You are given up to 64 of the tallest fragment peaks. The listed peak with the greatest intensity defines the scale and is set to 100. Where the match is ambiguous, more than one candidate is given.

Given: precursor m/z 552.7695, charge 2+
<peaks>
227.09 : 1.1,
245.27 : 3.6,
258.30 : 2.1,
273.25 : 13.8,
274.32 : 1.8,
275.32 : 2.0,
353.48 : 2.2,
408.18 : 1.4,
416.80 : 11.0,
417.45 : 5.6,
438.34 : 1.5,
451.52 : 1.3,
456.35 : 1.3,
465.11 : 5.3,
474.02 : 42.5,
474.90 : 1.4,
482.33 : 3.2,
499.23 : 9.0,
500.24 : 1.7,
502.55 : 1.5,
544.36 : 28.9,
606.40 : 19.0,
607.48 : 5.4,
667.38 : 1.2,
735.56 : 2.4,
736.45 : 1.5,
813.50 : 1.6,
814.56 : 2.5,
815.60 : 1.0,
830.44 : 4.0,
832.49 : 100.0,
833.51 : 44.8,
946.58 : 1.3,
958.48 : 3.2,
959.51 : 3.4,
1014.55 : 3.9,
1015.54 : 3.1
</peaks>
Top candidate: TGNPEPAYQK 99%
Mods: none | Calculated mass: 1103.5247 Da | Intensity explained: 80% | Order not shown by the fragments: T1-G2, P6-A7
Peaks accounted for: {"245.27": "a3", "258.30": "y2-NH3", "273.25": "b3", "416.80": "y7^2", "438.34": "y3", "474.02": "y8^2", "482.33": "b5-NH3", "499.23": "b5", "500.24": "b5 13C", "606.40": "y5", "607.48": "y5 13C", "667.38": "b7", "735.56": "y6", "814.56": "y7-H2O", "815.60": "y7-H2O 13C", "830.44": "b8", "832.49": "y7", "833.51": "y7 13C", "958.48": "b9"}

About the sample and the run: The study's record names Bathymodiolus thermophilus and Bathymodiolus azoricus. Sample details: material: gill tissue. The peptides come from proteins digested with trypsin. Expect fragment mass errors of up to 0.5 m/z.